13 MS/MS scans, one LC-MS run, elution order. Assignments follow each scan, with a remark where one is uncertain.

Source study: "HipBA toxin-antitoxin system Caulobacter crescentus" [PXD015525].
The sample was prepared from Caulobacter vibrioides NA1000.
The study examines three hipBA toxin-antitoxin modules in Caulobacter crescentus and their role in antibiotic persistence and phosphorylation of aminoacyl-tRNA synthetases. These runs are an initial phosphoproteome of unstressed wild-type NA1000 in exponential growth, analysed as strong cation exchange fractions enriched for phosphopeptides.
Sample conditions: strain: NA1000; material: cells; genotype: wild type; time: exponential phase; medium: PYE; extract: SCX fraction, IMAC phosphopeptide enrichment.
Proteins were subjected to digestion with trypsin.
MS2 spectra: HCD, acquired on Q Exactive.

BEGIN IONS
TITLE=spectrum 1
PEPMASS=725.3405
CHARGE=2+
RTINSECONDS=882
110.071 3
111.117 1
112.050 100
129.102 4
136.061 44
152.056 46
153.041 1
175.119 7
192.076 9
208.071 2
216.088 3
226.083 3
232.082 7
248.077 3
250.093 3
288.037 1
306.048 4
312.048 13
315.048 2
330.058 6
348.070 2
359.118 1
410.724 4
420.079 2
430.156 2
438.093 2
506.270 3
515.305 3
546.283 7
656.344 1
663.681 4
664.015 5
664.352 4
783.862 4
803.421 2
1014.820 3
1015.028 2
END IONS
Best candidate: [Formyl]-SQDAAESARPYAR (prob. 0.40)
Matched peaks: 175.119 is y1; 506.270 is y4; 410.724 is y7++; 546.283 is y10++; 359.118 is b3; 430.156 is b4; 803.421 is y7-NH3; 226.083 is b2-H2O

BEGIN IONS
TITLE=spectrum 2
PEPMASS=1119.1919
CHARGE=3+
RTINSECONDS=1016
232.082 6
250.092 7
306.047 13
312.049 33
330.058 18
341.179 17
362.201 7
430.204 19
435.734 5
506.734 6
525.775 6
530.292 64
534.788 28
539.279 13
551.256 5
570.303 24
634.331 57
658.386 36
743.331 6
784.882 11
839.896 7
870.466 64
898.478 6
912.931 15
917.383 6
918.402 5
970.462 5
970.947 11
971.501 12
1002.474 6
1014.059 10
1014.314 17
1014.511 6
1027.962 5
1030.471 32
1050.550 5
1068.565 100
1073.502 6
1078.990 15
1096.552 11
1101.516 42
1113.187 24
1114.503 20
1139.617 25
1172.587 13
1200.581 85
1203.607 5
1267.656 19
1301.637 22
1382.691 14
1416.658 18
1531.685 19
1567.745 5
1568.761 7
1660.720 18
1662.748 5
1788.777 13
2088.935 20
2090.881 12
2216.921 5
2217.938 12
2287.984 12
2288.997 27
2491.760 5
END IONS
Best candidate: [Formyl]-SGTRPSESSLAVTDDEQGQDGAAPTPDKPASQK (prob. 0.65); else SGT[Formyl]RPSESSLAVTDDEQGQDGAAPTPDKPASQK (prob. 0.05); else S[Formyl]GTRPSESSLAVTDDEQGQDGAAPTPDKPASQK (prob. 0.05)
The site of the modification is ambiguous.
Matched peaks (best match): 362.201 is y3; 530.292 is y5; 658.386 is y6; 870.466 is y8; 435.734 is y8++; 971.501 is y9; 1068.565 is y10; 534.788 is y10++; 1139.617 is y11; 570.303 is y11++; 1267.656 is y13; 634.331 is y13++; 1382.691 is y14; 1567.745 is y16; 912.931 is y18++; 970.462 is y19++; 1027.962 is y20++; 430.204 is b4; 743.331 is b7; 917.383 is b9; 1030.471 is b10; 1101.516 is b11; 551.256 is b11++; 1200.581 is b12; 1301.637 is b13; 1416.658 is b14; 1531.685 is b15; 1660.720 is b16; 1788.777 is b17; 2216.921 is b22; 2287.984 is b23; 1050.550 is y10-H2O; 525.775 is y10-H2O++; 839.896 is y17-NH3++; 506.734 is b10-H2O++; 1172.587 is a12; 1113.187 is precursor-H2O+++; 341.179 is internal-PDK; 539.279 is internal-PTPDK; 1568.761 is y16 isotope; 2217.938 is b22 isotope; 2288.997 is b23 isotope

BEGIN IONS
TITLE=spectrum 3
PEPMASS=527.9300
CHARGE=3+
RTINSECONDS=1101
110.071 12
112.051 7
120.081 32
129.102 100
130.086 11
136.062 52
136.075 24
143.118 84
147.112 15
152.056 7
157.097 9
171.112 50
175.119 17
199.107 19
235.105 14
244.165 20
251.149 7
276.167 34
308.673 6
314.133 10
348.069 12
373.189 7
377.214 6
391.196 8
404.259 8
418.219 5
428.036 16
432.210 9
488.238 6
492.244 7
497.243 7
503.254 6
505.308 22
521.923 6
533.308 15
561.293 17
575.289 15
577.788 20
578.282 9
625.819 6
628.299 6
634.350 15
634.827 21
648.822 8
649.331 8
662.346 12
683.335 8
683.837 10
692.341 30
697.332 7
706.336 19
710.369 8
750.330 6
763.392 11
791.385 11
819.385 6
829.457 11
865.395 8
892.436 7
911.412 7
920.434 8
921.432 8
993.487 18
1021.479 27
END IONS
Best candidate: no confident match

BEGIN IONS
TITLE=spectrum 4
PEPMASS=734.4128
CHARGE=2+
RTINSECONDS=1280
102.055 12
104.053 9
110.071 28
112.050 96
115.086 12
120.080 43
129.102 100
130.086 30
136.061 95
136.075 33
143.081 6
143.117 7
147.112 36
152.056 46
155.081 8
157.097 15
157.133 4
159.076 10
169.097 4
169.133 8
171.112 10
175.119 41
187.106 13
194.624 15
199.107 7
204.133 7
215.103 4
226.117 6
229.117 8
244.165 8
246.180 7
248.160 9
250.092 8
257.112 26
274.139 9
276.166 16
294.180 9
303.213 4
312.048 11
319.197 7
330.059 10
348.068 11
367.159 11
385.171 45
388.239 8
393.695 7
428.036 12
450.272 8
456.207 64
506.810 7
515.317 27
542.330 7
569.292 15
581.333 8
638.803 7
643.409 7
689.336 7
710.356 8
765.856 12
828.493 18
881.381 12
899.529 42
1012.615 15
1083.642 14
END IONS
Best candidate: [Formyl]-DLQAIAGQKPVATK (prob. 0.85)
PTMs: formylation on the N-terminus
Calculated monoisotopic mass: 1466.8093 Da
Matched intensity: 41%
Matched peaks: 147.112 is y1; 248.160 is y2; 319.197 is y3; 515.317 is y5; 643.409 is y6; 828.493 is y8; 899.529 is y9; 450.272 is y9++; 1012.615 is y10; 506.810 is y10++; 1083.642 is y11; 542.330 is y11++; 257.112 is b2; 385.171 is b3; 456.207 is b4; 569.292 is b5; 129.102 is y1-H2O; 130.086 is y1-NH3; 367.159 is b3-H2O; 229.117 is a2

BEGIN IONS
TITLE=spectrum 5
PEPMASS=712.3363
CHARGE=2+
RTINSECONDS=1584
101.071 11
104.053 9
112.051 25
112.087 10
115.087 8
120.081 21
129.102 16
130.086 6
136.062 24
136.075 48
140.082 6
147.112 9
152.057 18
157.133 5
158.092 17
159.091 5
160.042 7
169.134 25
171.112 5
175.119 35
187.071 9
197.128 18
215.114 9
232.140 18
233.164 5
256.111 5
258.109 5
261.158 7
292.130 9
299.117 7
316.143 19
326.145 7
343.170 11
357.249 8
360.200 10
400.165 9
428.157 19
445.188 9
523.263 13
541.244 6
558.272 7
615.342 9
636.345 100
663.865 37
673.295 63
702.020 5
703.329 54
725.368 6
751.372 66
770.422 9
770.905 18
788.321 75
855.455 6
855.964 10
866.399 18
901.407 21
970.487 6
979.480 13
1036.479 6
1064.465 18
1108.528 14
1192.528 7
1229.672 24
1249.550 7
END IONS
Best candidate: [Formyl]-MRELDDLYQGR (prob. 0.90)
PTMs: formylation on the N-terminus
Calculated monoisotopic mass: 1422.6562 Da
Matched intensity: 66%
Matched peaks: 175.119 is y1; 232.140 is y2; 360.200 is y3; 523.263 is y4; 636.345 is y5; 751.372 is y6; 866.399 is y7; 979.480 is y8; 1108.528 is y9; 160.042 is b1; 316.143 is b2; 445.188 is b3; 558.272 is b4; 673.295 is b5; 788.321 is b6; 901.407 is b7; 1064.465 is b8; 1192.528 is b9; 1249.550 is b10; 158.092 is y1-NH3; 215.114 is y2-NH3; 343.170 is y3-NH3; 299.117 is b2-NH3; 428.157 is b3-NH3; 541.244 is b4-NH3; 1036.479 is a8; 703.329 is precursor-H2O++; 292.130 is internal-YQ; 101.071 is Q immonium; 104.053 is M immonium; 112.087 is R-NH3 immonium; 136.075 is Y immonium

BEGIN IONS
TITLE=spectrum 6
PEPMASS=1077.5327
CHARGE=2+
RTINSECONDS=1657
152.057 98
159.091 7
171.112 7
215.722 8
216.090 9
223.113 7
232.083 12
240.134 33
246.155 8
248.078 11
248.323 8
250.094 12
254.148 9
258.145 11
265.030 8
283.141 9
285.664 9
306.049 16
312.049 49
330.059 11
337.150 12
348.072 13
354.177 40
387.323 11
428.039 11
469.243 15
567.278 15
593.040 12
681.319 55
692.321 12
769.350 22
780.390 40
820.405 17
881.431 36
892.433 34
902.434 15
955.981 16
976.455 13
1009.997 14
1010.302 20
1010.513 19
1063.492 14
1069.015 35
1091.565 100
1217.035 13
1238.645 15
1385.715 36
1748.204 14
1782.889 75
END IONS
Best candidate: [Formyl]-SQKPGQDFFPLTVNYQEK (prob. 0.75); else SQK[Formyl]PGQDFFPLTVNYQEK (prob. 0.05)
The site of the modification is ambiguous.
Matched peaks (best match): 567.278 is y4; 681.319 is y5; 780.390 is y6; 881.431 is y7; 1091.565 is y9; 1238.645 is y10; 1385.715 is y11; 1782.889 is y15; 955.981 is y16++; 469.243 is b4; 769.350 is b7; 1063.492 is b9; 258.145 is y2-H2O; 354.177 is b3-H2O; 1069.015 is precursor-NH3++; 283.141 is internal-PGQ

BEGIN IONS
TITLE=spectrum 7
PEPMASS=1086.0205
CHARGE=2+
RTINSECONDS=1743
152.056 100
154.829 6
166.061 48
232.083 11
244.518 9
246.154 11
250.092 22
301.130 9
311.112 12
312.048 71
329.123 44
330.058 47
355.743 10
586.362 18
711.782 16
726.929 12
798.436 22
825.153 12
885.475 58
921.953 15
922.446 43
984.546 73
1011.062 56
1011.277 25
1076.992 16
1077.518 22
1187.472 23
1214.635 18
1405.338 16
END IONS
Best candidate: [Formyl]-HYPMGDDLMVVSPDVGGVVR (prob. 0.40)
Matched peaks: 586.362 is y6; 798.436 is y8; 885.475 is y9; 984.546 is y10; 1214.635 is y12; 921.953 is y18++; 166.061 is b1; 329.123 is b2; 1187.472 is b10; 311.112 is b2-H2O; 301.130 is a2; 1076.992 is precursor-H2O++; 1077.518 is precursor-NH3++

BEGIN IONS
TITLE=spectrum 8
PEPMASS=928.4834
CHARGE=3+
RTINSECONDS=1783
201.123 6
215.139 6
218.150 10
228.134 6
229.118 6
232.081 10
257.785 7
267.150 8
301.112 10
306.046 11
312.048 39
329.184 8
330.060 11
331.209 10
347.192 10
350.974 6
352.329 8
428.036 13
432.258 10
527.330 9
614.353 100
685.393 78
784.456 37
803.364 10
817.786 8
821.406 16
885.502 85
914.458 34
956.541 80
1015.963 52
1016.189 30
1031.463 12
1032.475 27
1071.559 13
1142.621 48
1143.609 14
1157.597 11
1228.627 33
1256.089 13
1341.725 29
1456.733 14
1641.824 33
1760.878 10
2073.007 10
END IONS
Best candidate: VATVRPDW[Dioxidation]LSALDGQWATVAPAVEAK (prob. 0.80)
Matched peaks: 218.150 is y2; 347.192 is y3; 614.353 is y6; 685.393 is y7; 784.456 is y8; 885.502 is y9; 956.541 is y10; 1142.621 is y11; 527.330 is b5; 1157.597 is b10; 1228.627 is b11; 1341.725 is b12; 1456.733 is b13; 1641.824 is b15; 821.406 is b15++; 914.458 is b16++; 201.123 is y2-NH3; 329.184 is y3-H2O; 229.118 is internal-LD; 301.112 is internal-DGQ

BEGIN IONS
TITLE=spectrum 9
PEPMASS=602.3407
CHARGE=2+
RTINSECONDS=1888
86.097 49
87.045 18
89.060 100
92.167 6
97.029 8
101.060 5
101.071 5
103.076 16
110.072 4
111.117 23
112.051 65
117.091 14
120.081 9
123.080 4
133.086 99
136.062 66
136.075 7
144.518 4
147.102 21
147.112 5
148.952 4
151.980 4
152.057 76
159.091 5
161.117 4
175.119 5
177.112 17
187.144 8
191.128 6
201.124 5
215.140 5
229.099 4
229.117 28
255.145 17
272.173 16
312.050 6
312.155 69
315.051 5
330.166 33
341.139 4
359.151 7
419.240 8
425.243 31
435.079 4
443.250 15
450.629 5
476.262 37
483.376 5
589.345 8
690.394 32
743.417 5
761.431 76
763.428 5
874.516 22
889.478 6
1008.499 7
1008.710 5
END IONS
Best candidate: [Formyl]-TVTIATLGFPR (prob. 0.85)
PTMs: formylation on the N-terminus
Calculated monoisotopic mass: 1202.6659 Da
Matched intensity: 42%
Matched peaks: 175.119 is y1; 272.173 is y2; 419.240 is y3; 476.262 is y4; 589.345 is y5; 690.394 is y6; 761.431 is y7; 874.516 is y8; 229.117 is b2; 330.166 is b3; 443.250 is b4; 255.145 is y2-NH3; 743.417 is y7-H2O; 312.155 is b3-H2O; 425.243 is b4-H2O; 201.124 is a2; 187.144 is internal-TI-CO; 215.140 is internal-TI; 86.097 is L/I immonium; 120.081 is F immonium

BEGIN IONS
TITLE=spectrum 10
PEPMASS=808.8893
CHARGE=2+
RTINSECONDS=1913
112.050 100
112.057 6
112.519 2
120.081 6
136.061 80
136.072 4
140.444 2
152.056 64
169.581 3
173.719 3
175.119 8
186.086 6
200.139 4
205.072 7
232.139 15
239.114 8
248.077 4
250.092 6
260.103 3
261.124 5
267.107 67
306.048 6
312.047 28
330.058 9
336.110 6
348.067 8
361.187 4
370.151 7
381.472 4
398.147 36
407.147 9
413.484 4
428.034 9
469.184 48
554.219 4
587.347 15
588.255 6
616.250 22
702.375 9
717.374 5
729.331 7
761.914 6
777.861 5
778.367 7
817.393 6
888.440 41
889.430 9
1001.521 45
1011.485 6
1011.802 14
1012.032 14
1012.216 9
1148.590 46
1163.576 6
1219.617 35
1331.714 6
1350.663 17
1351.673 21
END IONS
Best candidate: [Formyl]-THMAFLADDLLEGR (prob. 0.85)
PTMs: formylation on the N-terminus
Calculated monoisotopic mass: 1615.7664 Da
Matched intensity: 49%
Matched peaks: 175.119 is y1; 232.139 is y2; 587.347 is y5; 702.375 is y6; 817.393 is y7; 888.440 is y8; 1001.521 is y9; 1148.590 is y10; 1219.617 is y11; 1350.663 is y12; 267.107 is b2; 398.147 is b3; 469.184 is b4; 616.250 is b5; 729.331 is b6; 239.114 is a2; 370.151 is a3; 588.255 is a5; 120.081 is F immonium; 1351.673 is y12 isotope

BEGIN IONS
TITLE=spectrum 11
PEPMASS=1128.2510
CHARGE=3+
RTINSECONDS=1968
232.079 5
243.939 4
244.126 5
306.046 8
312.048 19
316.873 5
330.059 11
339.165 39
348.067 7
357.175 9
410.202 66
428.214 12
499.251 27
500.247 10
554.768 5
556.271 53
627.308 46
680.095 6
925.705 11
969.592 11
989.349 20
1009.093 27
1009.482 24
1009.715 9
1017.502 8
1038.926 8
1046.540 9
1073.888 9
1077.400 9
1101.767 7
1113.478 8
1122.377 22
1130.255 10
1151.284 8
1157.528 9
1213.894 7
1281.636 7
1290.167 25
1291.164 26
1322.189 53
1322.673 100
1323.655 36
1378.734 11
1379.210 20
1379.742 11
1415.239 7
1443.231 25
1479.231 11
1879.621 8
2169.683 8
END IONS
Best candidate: [Formyl]-NLTAAGALPIAITDNLNFGSPEKPETM[Oxidation]GQIVR (prob. 0.40)
Matched peaks: 1046.540 is y9; 1322.189 is y24++; 1378.734 is y25++; 357.175 is b3; 428.214 is b4; 499.251 is b5; 556.271 is b6; 627.308 is b7; 339.165 is b3-H2O; 410.202 is b4-H2O; 1323.655 is b26-H2O++

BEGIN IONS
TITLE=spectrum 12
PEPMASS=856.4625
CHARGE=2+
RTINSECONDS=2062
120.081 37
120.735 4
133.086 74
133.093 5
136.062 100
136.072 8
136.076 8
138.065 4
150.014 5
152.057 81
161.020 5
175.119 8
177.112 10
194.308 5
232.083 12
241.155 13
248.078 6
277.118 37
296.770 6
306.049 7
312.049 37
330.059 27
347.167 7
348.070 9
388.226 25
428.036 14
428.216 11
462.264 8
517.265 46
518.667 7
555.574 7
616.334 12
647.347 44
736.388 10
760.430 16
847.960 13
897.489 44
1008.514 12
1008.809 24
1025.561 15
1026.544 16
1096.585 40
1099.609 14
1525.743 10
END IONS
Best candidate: [Formyl]-LVFEVAQHLGQSTVR (prob. 0.85)
PTMs: formylation on the N-terminus
Calculated monoisotopic mass: 1710.9053 Da
Matched intensity: 36%
Matched peaks: 175.119 is y1; 462.264 is y4; 647.347 is y6; 760.430 is y7; 897.489 is y8; 1096.585 is y10; 736.388 is y13++; 241.155 is b2; 388.226 is b3; 517.265 is b4; 616.334 is b5; 1008.514 is y9-NH3; 428.216 is internal-EVAQ; 120.081 is F immonium

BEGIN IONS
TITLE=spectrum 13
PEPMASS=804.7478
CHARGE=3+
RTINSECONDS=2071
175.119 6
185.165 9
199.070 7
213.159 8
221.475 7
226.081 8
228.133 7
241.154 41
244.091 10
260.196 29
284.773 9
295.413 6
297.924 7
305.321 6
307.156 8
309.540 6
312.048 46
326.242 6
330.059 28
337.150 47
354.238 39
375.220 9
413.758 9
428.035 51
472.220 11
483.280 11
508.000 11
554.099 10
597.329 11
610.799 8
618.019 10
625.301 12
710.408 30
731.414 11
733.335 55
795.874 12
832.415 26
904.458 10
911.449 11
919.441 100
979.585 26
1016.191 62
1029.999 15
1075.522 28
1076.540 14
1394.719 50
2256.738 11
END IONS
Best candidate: [Formyl]-VLLENLLRNEDGVSVNEDDLK (prob. 0.90)
PTMs: formylation on the N-terminus
Calculated monoisotopic mass: 2411.2180 Da
Matched intensity: 51%
Matched peaks: 260.196 is y2; 375.220 is y3; 733.335 is y6; 919.441 is y8; 1075.522 is y10; 1029.999 is y18++; 241.154 is b2; 354.238 is b3; 483.280 is b4; 597.329 is b5; 710.408 is b6; 979.585 is b8; 1394.719 is b12; 213.159 is a2; 326.242 is a3; 226.081 is internal-EN-H2O; 228.133 is internal-NL; 244.091 is internal-EN